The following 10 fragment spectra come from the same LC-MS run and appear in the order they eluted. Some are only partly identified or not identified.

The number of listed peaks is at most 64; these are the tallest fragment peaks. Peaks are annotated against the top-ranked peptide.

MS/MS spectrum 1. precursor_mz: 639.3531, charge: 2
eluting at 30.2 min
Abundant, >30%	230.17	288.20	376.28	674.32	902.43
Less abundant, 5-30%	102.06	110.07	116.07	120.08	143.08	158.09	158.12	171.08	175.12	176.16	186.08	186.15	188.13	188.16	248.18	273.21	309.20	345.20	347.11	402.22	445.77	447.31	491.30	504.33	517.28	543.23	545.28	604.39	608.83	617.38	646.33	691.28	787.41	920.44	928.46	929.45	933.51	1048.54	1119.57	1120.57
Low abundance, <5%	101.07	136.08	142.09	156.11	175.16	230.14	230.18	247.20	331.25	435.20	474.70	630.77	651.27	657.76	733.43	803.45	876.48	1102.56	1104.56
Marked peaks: 376.28 -> y(1) +K[TMT6plex]; 491.30 -> y(2) +D; 604.39 -> y(3) +I; 733.43 -> y(4) +E; 876.48 -> y(5) +E[Methyl]; 933.51 -> y(6) +G; 345.20 -> b(1) +[TMT6plex]-D; 402.22 -> b(2) +G; 545.28 -> b(3) +E[Methyl]; 674.32 -> b(4) +E; 787.41 -> b(5) +I; 902.43 -> b(6) +D; 517.28 -> a(3); 646.33 -> a(4); 102.06 -> imm. E; 230.17 -> whole tag
Peptide call: [TMT6plex]-DGE[Methyl]EIDK[TMT6plex] (prob. 90%)
Matched intensity: 49% | Protein: Myosin-binding protein C, slow-type (Mybpc1, A0A571BEN1) | Taxon: Mus musculus | Order not fixed by the main ion series: none

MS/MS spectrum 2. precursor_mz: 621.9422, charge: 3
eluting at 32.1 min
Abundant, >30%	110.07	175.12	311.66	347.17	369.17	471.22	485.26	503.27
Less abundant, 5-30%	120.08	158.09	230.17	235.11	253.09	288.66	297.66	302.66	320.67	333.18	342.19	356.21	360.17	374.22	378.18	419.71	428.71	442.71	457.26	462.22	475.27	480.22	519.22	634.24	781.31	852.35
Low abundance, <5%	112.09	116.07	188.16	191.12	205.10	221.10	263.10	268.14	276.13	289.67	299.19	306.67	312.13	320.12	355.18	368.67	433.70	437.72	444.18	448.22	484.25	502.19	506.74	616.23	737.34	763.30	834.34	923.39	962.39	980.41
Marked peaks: 175.12 -> y(1) +R; 347.17 -> y(3) +GD; 519.22 -> y(5) +GD; 634.24 -> y(6) +D; 781.31 -> y(7) +F; 852.35 -> y(8) +A; 923.39 -> y(9) +A; 980.41 -> y(10) +G; 374.22 -> b(2) +[TMT6plex]-SG; 503.27 -> b(3) +E; 320.67 -> b(4)²⁺ +H; 737.34 -> b(5) +D[Dehydrated]; 369.17 -> b(5)²⁺; 442.71 -> b(6)²⁺ +F; 471.22 -> b(7)²⁺ +G; 506.74 -> b(8)²⁺ +A; 158.09 -> y(1)-NH3; 444.18 -> y(4)-H2O; 502.19 -> y(5)-NH3; 616.23 -> y(6)-H2O; 763.30 -> y(7)-H2O; 834.34 -> y(8)-H2O; 962.39 -> y(10)-H2O; 356.21 -> b(2)-H2O; 485.26 -> b(3)-H2O; 311.66 -> b(4)-H2O²⁺; 360.17 -> b(5)-H2O²⁺; 433.70 -> b(6)-H2O²⁺; 462.22 -> b(7)-H2O²⁺; 475.27 -> a(3); 205.10 -> internal-FG; 235.11 -> internal-FD-CO; 263.10 -> internal-FD; 276.13 -> internal-FGA; 320.12 -> internal-FDG; 110.07 -> imm. H; 112.09 -> imm. R-NH3; 120.08 -> imm. F; 230.17 -> whole tag
Peptide call: [TMT6plex]-SGEHD[Dehydrated]FGAAFDGDGDR (prob. 55%) / [TMT6plex]-S[Dehydrated]GEHDFGAAFDGDGDR (prob. 20%) / [TMT6plex]-SGE[Dehydrated]HDFGAAFDGDGDR (prob. 15%)
Localization is not certain.
Protein: Phosphoglucomutase-1 (Pgm1, Q9D0F9) | Taxon: Mus musculus

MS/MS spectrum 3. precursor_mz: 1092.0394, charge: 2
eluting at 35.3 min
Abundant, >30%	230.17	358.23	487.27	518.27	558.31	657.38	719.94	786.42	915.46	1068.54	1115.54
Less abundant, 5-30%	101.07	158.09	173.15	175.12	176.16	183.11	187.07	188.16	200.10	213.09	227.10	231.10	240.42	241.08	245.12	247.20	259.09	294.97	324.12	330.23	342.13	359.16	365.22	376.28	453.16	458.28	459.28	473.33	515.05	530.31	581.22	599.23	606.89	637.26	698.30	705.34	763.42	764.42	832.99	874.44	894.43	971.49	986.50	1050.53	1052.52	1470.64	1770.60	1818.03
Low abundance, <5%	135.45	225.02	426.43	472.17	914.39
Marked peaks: 175.12 -> y(1) +R; 518.27 -> y(5); 874.44 -> y(9); 971.49 -> y(10) +P; 1068.54 -> y(11) +P; 358.23 -> b(1) +[TMT6plex]-Q; 487.27 -> b(2) +E; 558.31 -> b(3) +A; 657.38 -> b(4) +V; 786.42 -> b(5) +E; 915.46 -> b(6) +E; 986.50 -> b(7) +A; 1115.54 -> b(8) +E; 158.09 -> y(1)-NH3; 245.12 -> y(2)-NH3; 1050.53 -> y(11)-H2O; 330.23 -> a(1); 459.28 -> a(2); 530.31 -> a(3); 187.07 -> internal-GE; 200.10 -> internal-AQ; 227.10 -> internal-EP; 231.10 -> internal-EE-CO; 241.08 -> internal-EE-H2O; 259.09 -> internal-EE; 365.22 -> internal-PPGL; 101.07 -> imm. Q; 230.17 -> whole tag
Peptide call: [TMT6plex]-QEAVEEAEPPGLGEGAQSR (prob. 99%)
Matched intensity: 71% | Protein: 5'-AMP-activated protein kinase subunit gamma-3 (Prkag3, Q8BGM7) | Taxon: Mus musculus | Order not fixed by the main ion series: G11-E14, G15-S18

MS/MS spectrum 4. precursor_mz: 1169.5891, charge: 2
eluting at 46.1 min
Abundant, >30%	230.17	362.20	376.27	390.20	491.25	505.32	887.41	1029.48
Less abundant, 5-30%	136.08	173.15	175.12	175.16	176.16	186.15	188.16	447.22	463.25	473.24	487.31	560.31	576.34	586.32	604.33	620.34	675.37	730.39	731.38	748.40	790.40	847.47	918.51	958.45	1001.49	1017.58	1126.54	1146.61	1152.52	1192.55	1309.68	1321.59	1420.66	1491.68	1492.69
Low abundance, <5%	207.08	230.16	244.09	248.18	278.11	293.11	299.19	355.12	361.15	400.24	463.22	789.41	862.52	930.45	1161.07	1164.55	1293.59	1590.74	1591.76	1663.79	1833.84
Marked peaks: 376.27 -> y(1) +K[TMT6plex]; 505.32 -> y(2) +E; 620.34 -> y(3) +D; 748.40 -> y(4) +Q; 847.47 -> y(5) +V; 918.51 -> y(6) +A; 1017.58 -> y(7) +V; 1146.61 -> y(8) +E; 1309.68 -> y(9) +Y; 1663.79 -> y(13); 390.20 -> b(1) +[TMT6plex]-C[Carbamidomethyl]; 491.25 -> b(2) +T; 604.33 -> b(3) +L; 675.37 -> b(4) +A; 790.40 -> b(5) +D; 887.41 -> b(6) +D[Dehydrated]; 958.45 -> b(7) +A; 1029.48 -> b(8) +A; 1192.55 -> b(9) +Y; 1321.59 -> b(10) +E; 1420.66 -> b(11) +V; 1491.68 -> b(12) +A; 1833.84 -> b(15) +VQD; 487.31 -> y(2)-H2O; 730.39 -> y(4)-H2O; 731.38 -> y(4)-NH3; 473.24 -> b(2)-H2O; 586.32 -> b(3)-H2O; 362.20 -> a(1); 463.25 -> a(2); 576.34 -> a(3); 930.45 -> a(7); 1001.49 -> a(8); 1164.55 -> a(9); 1293.59 -> a(10); 1161.07 -> precursor-NH3²⁺; 244.09 -> internal-QD; 293.11 -> internal-YE; 355.12 -> internal-ADD[Dehydrated]A; 463.22 -> internal-AYEV; 136.08 -> imm. Y; 230.17 -> whole tag; 1492.69 -> b(12)+i
Peptide call: [TMT6plex]-C[Carbamidomethyl]TLADD[Dehydrated]AAYEVAVQDEK[TMT6plex] (prob. 90%)
Matched intensity: 87% | Protein: Myosin-binding protein C, fast-type (Mybpc2, Q5XKE0) | Taxon: Mus musculus | Order not fixed by the main ion series: none

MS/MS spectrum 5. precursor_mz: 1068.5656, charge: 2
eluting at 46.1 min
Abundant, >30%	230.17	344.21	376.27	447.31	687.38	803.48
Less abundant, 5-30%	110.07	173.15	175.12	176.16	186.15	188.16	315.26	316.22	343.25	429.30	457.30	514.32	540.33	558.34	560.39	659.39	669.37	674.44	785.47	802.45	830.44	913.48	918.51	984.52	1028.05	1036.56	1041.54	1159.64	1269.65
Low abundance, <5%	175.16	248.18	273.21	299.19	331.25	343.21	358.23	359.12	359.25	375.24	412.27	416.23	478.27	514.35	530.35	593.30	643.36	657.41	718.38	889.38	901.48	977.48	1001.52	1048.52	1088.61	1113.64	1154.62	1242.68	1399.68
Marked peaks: 376.27 -> y(1) +K[TMT6plex]; 447.31 -> y(2) +A; 560.39 -> y(3) +I; 674.44 -> y(4) +N; 803.48 -> y(5) +E; 918.51 -> y(6) +D; 1088.61 -> y(8) +GL; 1159.64 -> y(9) +A; 344.21 -> b(1) +[TMT6plex]-N; 457.30 -> b(2) +L; 558.34 -> b(3) +T; 687.38 -> b(4) +E; 830.44 -> b(5) +E[Methyl]; 977.48 -> b(6) +M[Oxidation]; 1048.52 -> b(7) +A; 359.25 -> y(1)-NH3; 657.41 -> y(4)-NH3; 785.47 -> y(5)-H2O; 901.48 -> y(6)-NH3; 1242.68 -> y(10)-CH4SO; 540.33 -> b(3)-H2O; 669.37 -> b(4)-H2O; 913.48 -> b(6)-CH4SO; 984.52 -> b(7)-CH4SO; 1041.54 -> b(8)-CH4SO; 1154.62 -> b(9)-CH4SO; 1269.65 -> b(10)-CH4SO; 316.22 -> a(1); 429.30 -> a(2); 530.35 -> a(3); 659.39 -> a(4); 802.45 -> a(5); 1036.56 -> precursor-CH4SO²⁺; 359.12 -> internal-DEN; 230.17 -> whole tag
Peptide call: [TMT6plex]-NLTEE[Methyl]M[Oxidation]AGLDENIAK[TMT6plex] (prob. 90%)
Matched intensity: 84% | Order not fixed by the main ion series: G8-L9

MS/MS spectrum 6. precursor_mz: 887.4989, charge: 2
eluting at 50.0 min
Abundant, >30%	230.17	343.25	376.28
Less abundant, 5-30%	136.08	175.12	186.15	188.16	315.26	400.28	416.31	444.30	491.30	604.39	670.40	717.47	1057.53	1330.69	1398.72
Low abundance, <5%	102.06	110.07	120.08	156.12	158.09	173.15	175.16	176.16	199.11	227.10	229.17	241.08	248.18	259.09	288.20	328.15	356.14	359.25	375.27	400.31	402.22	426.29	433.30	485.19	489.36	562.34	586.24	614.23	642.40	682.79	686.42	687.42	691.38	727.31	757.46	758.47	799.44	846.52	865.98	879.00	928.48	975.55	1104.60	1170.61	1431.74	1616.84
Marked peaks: 376.28 -> y(1) +K[TMT6plex]; 491.30 -> y(2) +N[Deamidated]; 604.39 -> y(3) +L; 717.47 -> y(4) +I; 846.52 -> y(5) +E; 975.55 -> y(6) +E; 1104.60 -> y(7) +E; 1330.69 -> y(9) +PE; 1431.74 -> y(10) +T; 343.25 -> b(1) +[TMT6plex]-L; 444.30 -> b(2) +T; 670.40 -> b(4) +PE; 799.44 -> b(5) +E; 928.48 -> b(6) +E; 1057.53 -> b(7) +E; 1170.61 -> b(8) +I; 1398.72 -> b(10) +LN[Deamidated]; 359.25 -> y(1)-NH3; 426.29 -> b(2)-H2O; 315.26 -> a(1); 416.31 -> a(2); 642.40 -> a(4); 199.11 -> internal-TP; 227.10 -> internal-PE; 241.08 -> internal-EE-H2O; 259.09 -> internal-EE; 328.15 -> internal-TPE; 356.14 -> internal-PEE; 485.19 -> internal-PEEE; 614.23 -> internal-PEEEE; 727.31 -> internal-PEEEEI; 102.06 -> imm. E; 230.17 -> whole tag
Peptide call: [TMT6plex]-LTPEEEEILN[Deamidated]K[TMT6plex] (prob. 99%)
Matched intensity: 78% | Protein: Small ribosomal subunit protein eS8 (Rps8, P62242) | Taxon: Mus musculus | Order not fixed by the main ion series: P3-E4

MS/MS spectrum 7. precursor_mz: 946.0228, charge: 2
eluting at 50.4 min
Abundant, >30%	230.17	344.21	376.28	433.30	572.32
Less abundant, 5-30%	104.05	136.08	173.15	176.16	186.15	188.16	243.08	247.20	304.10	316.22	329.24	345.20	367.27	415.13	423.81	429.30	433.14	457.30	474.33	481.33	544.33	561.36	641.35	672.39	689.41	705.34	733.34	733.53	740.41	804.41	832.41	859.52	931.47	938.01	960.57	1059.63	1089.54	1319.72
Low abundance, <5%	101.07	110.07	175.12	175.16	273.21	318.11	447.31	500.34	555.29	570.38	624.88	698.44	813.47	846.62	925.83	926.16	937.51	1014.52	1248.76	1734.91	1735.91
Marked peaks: none made
Peptide call: unidentified

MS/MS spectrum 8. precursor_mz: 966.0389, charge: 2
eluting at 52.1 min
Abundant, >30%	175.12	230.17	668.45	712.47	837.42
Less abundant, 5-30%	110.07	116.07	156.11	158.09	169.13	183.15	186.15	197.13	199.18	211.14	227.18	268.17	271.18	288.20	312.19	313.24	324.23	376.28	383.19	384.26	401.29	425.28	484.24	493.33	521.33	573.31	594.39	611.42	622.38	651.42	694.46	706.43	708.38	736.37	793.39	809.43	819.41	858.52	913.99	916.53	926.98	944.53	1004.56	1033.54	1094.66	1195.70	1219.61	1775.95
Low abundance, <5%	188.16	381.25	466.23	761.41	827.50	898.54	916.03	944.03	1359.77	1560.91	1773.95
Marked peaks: 175.12 -> y(1) +R; 288.20 -> y(2) +I; 401.29 -> y(3) +L; 611.42 -> y(5) +PI; 712.47 -> y(6) +T; 827.50 -> y(7) +D; 898.54 -> y(8) +A; 1094.66 -> y(10) +PV; 1195.70 -> y(11) +T; 573.31 -> b(2) +[TMT6plex]-DK[Succinyl]; 736.37 -> b(3) +Y; 837.42 -> b(4) +T; 1033.54 -> b(6) +PV; 1219.61 -> b(8) +AD; 158.09 -> y(1)-NH3; 271.18 -> y(2)-NH3; 384.26 -> y(3)-NH3; 694.46 -> y(6)-H2O; 819.41 -> b(4)-H2O; 708.38 -> a(3); 809.43 -> a(4); 169.13 -> internal-PV-CO; 183.15 -> internal-PI-CO; 197.13 -> internal-PV; 199.18 -> internal-IL-CO; 211.14 -> internal-PI; 227.18 -> internal-IL; 268.17 -> internal-PVA; 312.19 -> internal-TPI; 324.23 -> internal-PIL; 383.19 -> internal-PVAD; 425.28 -> internal-TPIL; 484.24 -> internal-PVADT; 230.17 -> whole tag
Peptide call: [TMT6plex]-DK[Succinyl]YTPVADTPILIR (prob. 90%)
Matched intensity: 71% | Protein: Nebulin (Neb, A0A571BF58) | Taxon: Mus musculus | Order not fixed by the main ion series: D1-K2, P5-V6, P10-I11

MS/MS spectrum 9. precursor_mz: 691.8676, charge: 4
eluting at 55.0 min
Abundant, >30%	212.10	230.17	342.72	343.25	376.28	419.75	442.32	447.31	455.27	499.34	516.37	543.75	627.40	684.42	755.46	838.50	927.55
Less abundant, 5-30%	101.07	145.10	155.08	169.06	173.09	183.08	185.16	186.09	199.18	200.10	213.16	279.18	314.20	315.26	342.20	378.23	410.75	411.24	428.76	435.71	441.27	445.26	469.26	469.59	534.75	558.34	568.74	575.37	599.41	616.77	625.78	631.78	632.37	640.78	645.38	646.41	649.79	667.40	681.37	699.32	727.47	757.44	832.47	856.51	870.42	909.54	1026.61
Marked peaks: 376.28 -> y(1) +K[TMT6plex]; 447.31 -> y(2) +A; 575.37 -> y(3) +Q; 646.41 -> y(4) +A; 870.42 -> y(6) +GE[Cation:Ca]; 435.71 -> y(6)²⁺; 543.75 -> y(8)²⁺ +SE; 649.79 -> y(10)²⁺ +PD; 699.32 -> y(11)²⁺ +V; 343.25 -> b(1) +[TMT6plex]-L; 442.32 -> b(2) +V; 499.34 -> b(3) +G; 627.40 -> b(4) +Q; 684.42 -> b(5) +G; 755.46 -> b(6) +A; 856.51 -> b(7) +T; 927.55 -> b(8) +A; 1026.61 -> b(9) +V; 558.34 -> y(3)-NH3; 534.75 -> y(8)-H2O²⁺; 640.78 -> y(10)-H2O²⁺; 667.40 -> b(5)-NH3; 838.50 -> b(7)-H2O; 909.54 -> b(8)-H2O; 315.26 -> a(1); 599.41 -> a(4); 727.47 -> a(6); 145.10 -> internal-AT-CO; 155.08 -> internal-AT-H2O; 173.09 -> internal-AT; 185.16 -> internal-VL-CO; 186.09 -> internal-GQ; 200.10 -> internal-AQ; 213.16 -> internal-VL; 342.20 -> internal-LLD; 441.27 -> internal-VLLD; 101.07 -> imm. Q; 230.17 -> whole tag
Peptide call: [TMT6plex]-LVGQGATAVLLDVPDSEGEAQAK[TMT6plex] with a calcium ion in place of two protons (+37.947 Da); the site is not settled (prob. 90%)
Protein: 3-hydroxyacyl-CoA dehydrogenase type-2 (Hsd17b10, A2AFQ2) | Taxon: Mus musculus

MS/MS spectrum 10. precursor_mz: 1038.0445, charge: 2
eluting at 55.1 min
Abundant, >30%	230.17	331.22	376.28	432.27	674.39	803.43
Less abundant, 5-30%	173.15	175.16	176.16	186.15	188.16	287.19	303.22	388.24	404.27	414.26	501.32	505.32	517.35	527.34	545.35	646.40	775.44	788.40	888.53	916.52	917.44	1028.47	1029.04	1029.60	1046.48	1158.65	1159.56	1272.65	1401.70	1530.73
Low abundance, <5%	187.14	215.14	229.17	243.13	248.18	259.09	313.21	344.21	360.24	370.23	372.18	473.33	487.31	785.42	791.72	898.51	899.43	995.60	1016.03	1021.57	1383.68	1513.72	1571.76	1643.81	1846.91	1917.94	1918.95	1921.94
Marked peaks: 376.28 -> y(1) +K[TMT6plex]; 505.32 -> y(2) +E; 788.40 -> y(5) +D[Dehydrated]GE; 917.44 -> y(6) +E; 1046.48 -> y(7) +E; 1159.56 -> y(8) +L; 1272.65 -> y(9) +L; 1401.70 -> y(10) +E; 1530.73 -> y(11) +E; 1643.81 -> y(12) +L; 331.22 -> b(1) +[TMT6plex]-T; 432.27 -> b(2) +T; 545.35 -> b(3) +L; 674.39 -> b(4) +E; 803.43 -> b(5) +E; 916.52 -> b(6) +L; 1029.60 -> b(7) +L; 1158.65 -> b(8) +E; 487.31 -> y(2)-H2O; 899.43 -> y(6)-H2O; 1028.47 -> y(7)-H2O; 1383.68 -> y(10)-H2O; 1513.72 -> y(11)-NH3; 414.26 -> b(2)-H2O; 527.34 -> b(3)-H2O; 785.42 -> b(5)-H2O; 898.51 -> b(6)-H2O; 303.22 -> a(1); 404.27 -> a(2); 517.35 -> a(3); 646.40 -> a(4); 775.44 -> a(5); 888.53 -> a(6); 1029.04 -> precursor-H2O²⁺; 187.14 -> internal-TL-CO; 215.14 -> internal-TL; 243.13 -> internal-LE; 259.09 -> internal-EE; 372.18 -> internal-LEE; 230.17 -> whole tag
Peptide call: [TMT6plex]-TTLEELLEED[Dehydrated]GEEK[TMT6plex] (prob. 75%) / [TMT6plex]-TTLEELLEEDGE[Dehydrated]EK[TMT6plex] (prob. 10%)
Localization is not certain.
Protein: Titin (Ttn, A2ASS6) | Taxon: Mus musculus

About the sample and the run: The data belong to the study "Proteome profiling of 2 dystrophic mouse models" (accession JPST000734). Material from Mus musculus was analysed. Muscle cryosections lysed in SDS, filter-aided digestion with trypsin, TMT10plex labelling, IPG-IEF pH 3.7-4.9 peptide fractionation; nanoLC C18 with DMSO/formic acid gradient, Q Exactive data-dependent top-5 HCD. Conditions of this sample: strain: C57BL/6 background; material: tibialis anterior muscle; health: mixed: healthy and Duchenne muscular dystrophy models; time: 80 weeks of age; multiplexed genotypes: wild type, mdx, mdx52 (3 mice each); fraction: IEF fraction 16. Protease for the digest: trypsin. Run on Q Exactive, fragmented with HCD.